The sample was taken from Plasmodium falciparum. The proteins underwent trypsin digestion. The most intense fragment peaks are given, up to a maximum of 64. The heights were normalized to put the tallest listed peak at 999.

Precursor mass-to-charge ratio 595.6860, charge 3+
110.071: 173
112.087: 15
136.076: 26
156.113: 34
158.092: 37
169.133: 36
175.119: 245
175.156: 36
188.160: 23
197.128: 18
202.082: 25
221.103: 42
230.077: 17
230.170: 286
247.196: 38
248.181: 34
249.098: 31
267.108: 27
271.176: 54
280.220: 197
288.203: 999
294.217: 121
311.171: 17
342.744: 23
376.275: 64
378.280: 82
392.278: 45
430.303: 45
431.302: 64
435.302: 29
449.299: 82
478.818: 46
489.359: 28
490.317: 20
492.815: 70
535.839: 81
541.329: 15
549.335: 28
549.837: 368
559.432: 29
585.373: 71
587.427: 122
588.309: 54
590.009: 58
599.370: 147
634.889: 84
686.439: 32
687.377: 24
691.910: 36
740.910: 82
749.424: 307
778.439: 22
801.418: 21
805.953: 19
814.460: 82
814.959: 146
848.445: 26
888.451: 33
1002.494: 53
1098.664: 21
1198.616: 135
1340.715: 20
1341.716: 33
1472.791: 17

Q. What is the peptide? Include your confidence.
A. [TMT6plex]-K[TMT6plex]PVNSNVANDIR (very strong)

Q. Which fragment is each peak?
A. imm(R-NH3) 112.087; y1-NH3 158.092; int(PV-CO) 169.133; y1 175.119; int(PV) 197.128; int(NS) 202.082; int(ND) 230.077; whole tag 230.170; y2-NH3 271.176; y2 288.203; b1(2+) 294.217; int(PVN) 311.171; b2(2+) 342.744; b3(2+) 392.278; b4(2+) 449.299; b5(2+) 492.815; b6(2+) 549.837; a1 559.432; b1 587.427; y5 588.309; precursor-NH3(3+) 590.009; b7(2+) 599.370; b8(2+) 634.889; y6 687.377; b9(2+) 691.910; b10-NH3(2+) 740.910; b10(2+) 749.424; y7 801.418; y8 888.451; y9 1002.494; b6 1098.664; y11 1198.616

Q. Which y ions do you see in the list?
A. y1, y2, y5, y6, y7, y8, y9 and y11.

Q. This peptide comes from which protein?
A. Myosin PfM-C (Q9U3U8), residues 391 to 402.

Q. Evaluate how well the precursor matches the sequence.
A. m/z calculated: 595.6843. Resulting error: +2.9 ppm.